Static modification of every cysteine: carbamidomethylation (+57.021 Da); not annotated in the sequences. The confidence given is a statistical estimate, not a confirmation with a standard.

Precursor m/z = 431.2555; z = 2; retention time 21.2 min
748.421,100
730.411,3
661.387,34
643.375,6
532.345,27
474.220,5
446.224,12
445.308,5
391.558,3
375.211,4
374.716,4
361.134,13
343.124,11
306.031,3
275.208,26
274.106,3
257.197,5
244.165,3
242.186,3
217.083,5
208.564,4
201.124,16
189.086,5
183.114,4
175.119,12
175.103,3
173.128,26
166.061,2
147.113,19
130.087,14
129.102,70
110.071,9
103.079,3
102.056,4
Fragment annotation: 147.113 = y1; 275.208 = y2; 532.345 = y5; 661.387 = y6; 748.421 = y7; 374.716 = y7++; 201.124 = b2; 474.220 = b5; 129.102 = y1-H2O; 130.087 = y1-NH3; 257.197 = y2-H2O; 643.375 = y6-H2O; 730.411 = y7-H2O; 183.114 = b2-H2O; 173.128 = a2; 446.224 = a5; 189.086 = SE-CO internal; 217.083 = SE internal; 242.186 = IK internal; 274.106 = ESG internal; 361.134 = SESG internal; 102.056 = imm(E)
Potential peptides:
1) ISESGIKK	0.99
Mods: none
Monoisotopic mass: 860.4967 Da
Precursor error: -0.3 ppm
Explained intensity: 87%
Precursor neutral mass: 860.496 Da

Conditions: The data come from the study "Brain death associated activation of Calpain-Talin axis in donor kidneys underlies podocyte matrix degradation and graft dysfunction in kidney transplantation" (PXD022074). Biological source: Homo sapiens. Sample conditions: run type: fraction series; material: kidney cortex biopsy, pooled; fraction: gel slice 07. Proteins were subjected to digestion with trypsin. Measurements were performed with Q Exactive HF as the instrument.